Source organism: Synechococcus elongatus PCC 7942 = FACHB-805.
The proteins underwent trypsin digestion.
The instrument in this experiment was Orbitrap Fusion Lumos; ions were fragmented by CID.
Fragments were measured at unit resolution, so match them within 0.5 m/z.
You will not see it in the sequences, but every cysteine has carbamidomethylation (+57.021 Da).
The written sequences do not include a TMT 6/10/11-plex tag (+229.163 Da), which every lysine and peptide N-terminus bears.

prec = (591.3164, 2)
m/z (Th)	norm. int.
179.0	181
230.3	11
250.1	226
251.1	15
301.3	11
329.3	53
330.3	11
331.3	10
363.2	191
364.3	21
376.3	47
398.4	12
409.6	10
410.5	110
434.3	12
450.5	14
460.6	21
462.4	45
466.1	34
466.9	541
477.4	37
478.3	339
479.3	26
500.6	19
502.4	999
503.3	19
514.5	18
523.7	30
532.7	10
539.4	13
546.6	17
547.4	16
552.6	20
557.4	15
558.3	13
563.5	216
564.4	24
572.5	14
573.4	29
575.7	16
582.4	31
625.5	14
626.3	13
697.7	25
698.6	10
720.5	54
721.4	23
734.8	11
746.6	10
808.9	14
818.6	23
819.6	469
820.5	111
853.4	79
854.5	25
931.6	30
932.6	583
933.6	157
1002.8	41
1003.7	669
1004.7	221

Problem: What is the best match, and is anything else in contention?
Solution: VPMYVLAC (0.99)

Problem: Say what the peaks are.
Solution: 179.0 is y1+, 250.1 is y2+, 329.3 is b1+, 363.2 is y3+, 364.3 is y3+ isotope, 462.4 is y4+, 582.4 is precursor-H2O++, 720.5 is b4+, 721.4 is b4+ isotope, 819.6 is b5+, 820.5 is b5+ isotope, 853.4 is y7+, 854.5 is y7+ isotope, 932.6 is b6+, 933.6 is b6+ isotope, 1003.7 is b7+, 1004.7 is b7+ isotope